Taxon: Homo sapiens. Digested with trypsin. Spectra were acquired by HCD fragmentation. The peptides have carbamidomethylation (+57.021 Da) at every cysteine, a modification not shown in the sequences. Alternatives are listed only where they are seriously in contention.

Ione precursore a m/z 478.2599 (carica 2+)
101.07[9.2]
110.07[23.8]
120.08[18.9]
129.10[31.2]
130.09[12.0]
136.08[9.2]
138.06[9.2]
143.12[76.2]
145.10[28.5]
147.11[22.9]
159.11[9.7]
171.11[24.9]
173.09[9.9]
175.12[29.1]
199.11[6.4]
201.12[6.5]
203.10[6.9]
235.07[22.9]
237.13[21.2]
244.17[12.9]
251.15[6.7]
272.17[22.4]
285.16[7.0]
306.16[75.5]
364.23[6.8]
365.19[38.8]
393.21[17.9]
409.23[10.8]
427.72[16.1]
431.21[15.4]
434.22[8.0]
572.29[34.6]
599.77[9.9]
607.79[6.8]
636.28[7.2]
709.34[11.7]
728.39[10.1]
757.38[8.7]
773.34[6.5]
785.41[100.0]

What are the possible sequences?
AVGGVYHPR
Posterior probability: 99%

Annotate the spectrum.
| m/z | ion |
|---|---|
| 110.07 | imm(H) |
| 136.08 | imm(Y) |
| 143.12 | a2 |
| 171.11 | b2 |
| 175.12 | y1 |
| 272.17 | y2 |
| 285.16 | b4 |
| 393.21 | y7^2 |
| 409.23 | y3 |
| 434.22 | y8-NH3^2 |
| 572.29 | y4 |
| 728.39 | y6 |
| 785.41 | y7 |

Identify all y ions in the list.
y1, y2, y3, y4, y6 and y7.

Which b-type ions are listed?
b2 and b4.

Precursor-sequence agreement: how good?
A theoretical m/z of 478.2591 puts the error at +1.8 ppm.

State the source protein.
Glutathione S-transferase 3, mitochondrial (MGST3, O14880), residues 76 to 84.